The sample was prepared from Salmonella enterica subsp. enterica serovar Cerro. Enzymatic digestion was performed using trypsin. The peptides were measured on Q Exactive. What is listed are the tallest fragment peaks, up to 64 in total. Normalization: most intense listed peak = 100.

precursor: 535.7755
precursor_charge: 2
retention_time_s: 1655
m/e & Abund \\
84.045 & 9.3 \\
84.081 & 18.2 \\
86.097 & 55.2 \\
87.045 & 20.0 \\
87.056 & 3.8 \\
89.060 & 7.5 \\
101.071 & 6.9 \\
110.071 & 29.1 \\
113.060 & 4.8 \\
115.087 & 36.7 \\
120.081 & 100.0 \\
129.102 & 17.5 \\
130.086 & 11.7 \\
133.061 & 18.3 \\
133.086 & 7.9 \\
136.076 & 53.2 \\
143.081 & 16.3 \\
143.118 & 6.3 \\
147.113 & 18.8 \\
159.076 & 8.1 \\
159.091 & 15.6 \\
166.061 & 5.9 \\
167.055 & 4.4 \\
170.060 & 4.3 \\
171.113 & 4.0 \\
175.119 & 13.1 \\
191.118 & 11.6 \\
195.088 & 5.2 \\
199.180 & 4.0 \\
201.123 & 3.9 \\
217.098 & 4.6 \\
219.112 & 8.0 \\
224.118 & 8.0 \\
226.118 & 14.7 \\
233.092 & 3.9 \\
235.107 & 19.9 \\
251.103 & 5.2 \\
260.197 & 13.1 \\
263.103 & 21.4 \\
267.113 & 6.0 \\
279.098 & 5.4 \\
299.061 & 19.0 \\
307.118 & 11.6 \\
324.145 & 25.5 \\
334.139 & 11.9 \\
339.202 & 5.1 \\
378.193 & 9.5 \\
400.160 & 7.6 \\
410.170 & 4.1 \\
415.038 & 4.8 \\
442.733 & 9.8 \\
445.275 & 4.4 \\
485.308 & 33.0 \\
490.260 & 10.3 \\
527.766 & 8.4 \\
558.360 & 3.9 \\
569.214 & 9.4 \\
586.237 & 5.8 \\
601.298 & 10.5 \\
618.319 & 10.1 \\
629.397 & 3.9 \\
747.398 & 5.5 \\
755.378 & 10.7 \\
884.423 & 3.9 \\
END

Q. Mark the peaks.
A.
147.11,y1 +K
260.20,y2 +L
485.31,y4 +PQ
747.40,y6 +FD
442.73,y7(2+) +H
324.15,b2 +WH
586.24,b4 +FD
129.10,y1-18
130.09,y1-17
339.20,internal-PQL
400.16,internal-HFD
84.05,immonium Q-17
84.08,immonium K-17
86.10,immonium L/I
101.07,immonium Q
110.07,immonium H
120.08,immonium F
159.09,immonium W

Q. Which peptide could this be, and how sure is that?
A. WHFDPQLK
Match confidence: 99%

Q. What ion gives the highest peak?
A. m/z 120.081 is due to immonium F, that is, the immonium ion of phenylalanine.

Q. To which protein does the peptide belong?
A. Membrane-bound PQQ-dependent dehydrogenase, glucose/quinate/shikimate family (A6E75_15460, A0A2T9Q7U9), residues 248 to 255; it is shared, with other genes numbering 2.

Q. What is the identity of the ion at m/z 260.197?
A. mz=260.197; ion=y2; description=the last 2 residues (LK), charge 1+

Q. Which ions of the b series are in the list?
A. b2 and b4.